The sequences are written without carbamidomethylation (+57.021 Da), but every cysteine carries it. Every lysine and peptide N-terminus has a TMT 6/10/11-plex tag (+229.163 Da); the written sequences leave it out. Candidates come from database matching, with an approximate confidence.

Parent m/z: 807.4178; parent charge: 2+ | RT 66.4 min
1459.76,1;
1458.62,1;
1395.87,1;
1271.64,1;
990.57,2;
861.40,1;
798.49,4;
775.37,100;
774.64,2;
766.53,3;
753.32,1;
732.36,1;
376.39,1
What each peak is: 376.39 is y1 +K; 753.32 is y4 +EM[Oxidation]T; 732.36 is b5; 861.40 is b6 +E; 990.57 is b7 +E; 798.49 is parent-H2O++
Peptide call: LGMSNEEM[Oxidation]TK, 90%
Formula: C61[13C]8H118N14[15N]2O23S2 | Calculated monoisotopic mass: 1612.8206 Da | Precursor mass error: +0.3 ppm | Backbone bonds with an ion: 4 of 9 | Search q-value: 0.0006 | Neutral mass: 1612.821 Da | Termini: one end was not made by the enzyme | Order taken from the database: L1-N5, M8-T9

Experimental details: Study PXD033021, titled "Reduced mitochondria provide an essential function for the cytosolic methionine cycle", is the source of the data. The sample derives from Paratrimastix pyriformis. Recorded for this sample: material: cells; tmt channels: differential centrifugation subcellular fractions (LOPIT). The proteins had been digested by trypsin. Mass spectrometer Orbitrap Fusion, fragmentation CID. Fragment tolerance: 0.5 m/z.